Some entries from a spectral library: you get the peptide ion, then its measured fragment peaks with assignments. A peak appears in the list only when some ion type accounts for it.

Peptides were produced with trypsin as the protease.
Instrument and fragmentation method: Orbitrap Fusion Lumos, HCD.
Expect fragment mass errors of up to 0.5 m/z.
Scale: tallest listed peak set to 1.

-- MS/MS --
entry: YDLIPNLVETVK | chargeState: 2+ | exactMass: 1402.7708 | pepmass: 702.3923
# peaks
- 251.23: 0.04 "a2"
- 279.24: 0.34 "b2"
- 347.31: 0.04 "y3"
- 364.19: 0.05 "a3"
- 392.29: 0.40 "b3"
- 393.25: 0.06 "b3 isotope"
- 450.45: 0.09 "y8++"
- 459.36: 0.03 "y4-NH3"
- 476.35: 0.07 "y4"
- 575.48: 0.04 "y5"
- 688.57: 0.03 "y6"
- 802.59: 0.04 "y7"
- 803.58: 0.01 "y7 isotope"
- 881.60: 0.03 "y8-H2O"
- 899.66: 1.00 "y8"
- 900.54: 0.49 "y8 isotope"
- 1012.67: 0.07 "y9"
- 1013.65: 0.04 "y9 isotope"
- 1125.76: 0.04 "y10"
- 1126.72: 0.02 "y10 isotope"
Certainty: secure

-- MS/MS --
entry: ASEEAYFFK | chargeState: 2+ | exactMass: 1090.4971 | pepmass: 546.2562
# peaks
- 159.09: 0.35 "b2"
- 270.15: 0.22 "b3-H2O"
- 294.23: 0.46 "y2"
- 338.21: 0.08 "y5++"
- 399.26: 0.12 "b4-H2O"
- 417.22: 0.14 "b4"
- 441.30: 0.64 "y3"
- 442.28: 0.21 "y3 isotope"
- 470.28: 0.11 "b5-H2O"
- 604.37: 0.47 "y4"
- 605.35: 0.19 "y4 isotope"
- 675.40: 0.81 "y5"
- 676.43: 0.32 "y5 isotope"
- 786.41: 0.17 "y6-H2O"
- 804.50: 1.00 "y6"
- 805.44: 0.46 "y6 isotope"
- 915.46: 0.19 "y7-H2O"
- 933.47: 0.73 "y7"
- 934.48: 0.44 "y7 isotope"
- 1002.52: 0.11 "y8-H2O"
- 1020.48: 0.36 "y8"
- 1021.48: 0.23 "y8 isotope"
Certainty: secure

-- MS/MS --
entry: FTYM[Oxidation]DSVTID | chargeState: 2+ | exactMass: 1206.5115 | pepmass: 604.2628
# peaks
- 221.14: 0.27 "a2"
- 231.11: 0.25 "b2-H2O"
- 247.10: 1.00 "y2"
- 249.20: 0.29 "b2"
- 330.18: 0.31 "y3-H2O"
- 348.21: 0.27 "y3"
- 394.21: 0.55 "b3-H2O"
- 412.23: 0.33 "b3"
- 559.29: 0.50 "b4"
- 674.30: 0.45 "b5"
- 743.37: 0.88 "b6-H2O"
- 744.36: 0.32 "b6-H2O isotope"
- 761.43: 0.53 "b6"
- 762.39: 0.26 "b6 isotope"
- 796.41: 0.41 "y7"
- 842.39: 0.52 "b7-H2O"
- 943.42: 0.74 "b8-H2O"
- 944.38: 0.33 "b8-H2O isotope"
Certainty: secure

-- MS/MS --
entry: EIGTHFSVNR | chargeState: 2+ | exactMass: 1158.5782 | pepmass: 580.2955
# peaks
- 175.10: 0.10 "y1"
- 215.19: 0.26 "a2"
- 225.17: 0.05 "b2-H2O"
- 243.22: 0.07 "b2"
- 289.21: 0.05 "y2"
- 380.22: 0.26 "y6++"
- 388.29: 0.04 "y3"
- 430.72: 0.06 "y7++"
- 450.42: 0.08 "y8-H2O++"
- 458.28: 0.04 "y4-NH3"
- 459.26: 0.24 "y8++"
- 475.34: 0.32 "y4"
- 476.29: 0.07 "y4 isotope"
- 516.02: 0.14 "y9++"
- 520.36: 0.12 "b5-H2O"
- 521.32: 0.04 "b5-H2O isotope"
- 538.44: 0.07 "b5"
- 571.55: 1.00 "parent-H2O++"
- 622.44: 0.57 "y5"
- 623.40: 0.19 "y5 isotope"
- 667.35: 0.05 "b6-H2O"
- 759.43: 0.34 "y6"
- 760.48: 0.12 "y6 isotope"
- 860.51: 0.06 "y7"
- 900.49: 0.04 "y8-NH3"
- 917.49: 0.42 "y8"
- 918.48: 0.21 "y8 isotope"
Certainty: secure

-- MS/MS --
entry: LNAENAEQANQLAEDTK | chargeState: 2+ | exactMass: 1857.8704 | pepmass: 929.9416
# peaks
- 228.13: 0.95 "b2"
- 248.14: 0.69 "y2"
- 299.16: 0.78 "b3"
- 363.11: 0.32 "y3"
- 428.26: 0.53 "b4"
- 492.26: 0.51 "y4"
- 525.24: 0.39 "b5-NH3"
- 542.32: 0.42 "b5"
- 563.26: 1.00 "y5"
- 564.22: 0.49 "y5 isotope"
- 596.40: 0.30 "b6-NH3"
- 613.34: 0.27 "b6"
- 676.38: 0.53 "y6"
- 804.37: 0.24 "y7"
- 870.47: 0.33 "b8"
- 918.60: 0.82 "y8"
- 919.44: 0.48 "y8 isotope"
- 989.48: 0.85 "y9"
- 990.56: 0.56 "y9 isotope"
- 1117.56: 0.81 "y10"
- 1118.52: 0.29 "y10 isotope"
- 1246.64: 0.84 "y11"
- 1317.58: 0.72 "y12"
- 1318.70: 0.34 "y12 isotope"
- 1431.73: 0.64 "y13"
- 1432.75: 0.58 "y13 isotope"
Certainty: secure